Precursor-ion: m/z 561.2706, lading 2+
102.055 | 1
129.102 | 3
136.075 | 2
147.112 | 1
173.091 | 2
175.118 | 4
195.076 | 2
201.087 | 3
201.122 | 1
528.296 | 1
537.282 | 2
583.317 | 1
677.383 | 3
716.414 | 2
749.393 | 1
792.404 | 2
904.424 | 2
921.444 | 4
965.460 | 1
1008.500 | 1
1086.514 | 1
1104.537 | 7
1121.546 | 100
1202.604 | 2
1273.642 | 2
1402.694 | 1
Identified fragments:
y1 +R: 175.118
y5: 677.383
y6 +D: 792.404
y7 +E: 921.444
b2 +AE: 201.087
y7-NH3: 904.424
a2: 173.091
immonium E: 102.055
Candidate peptides: {"AEEDAQRFR": 0.90}
Error: +0.5 ppm
Matched intensity: 14%
Bond coverage: 4 of 8
Protein: Plectin (PLEC, Q15149)
Location: 2536-2544
Species: Homo sapiens

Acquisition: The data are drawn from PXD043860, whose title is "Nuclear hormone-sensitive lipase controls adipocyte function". Species of origin: Homo sapiens. Enzymatic digestion was performed using trypsin. Run on Q Exactive. These are deconvoluted peaks, so an ion of higher charge, the precursor included, can appear at its 1+ m/z.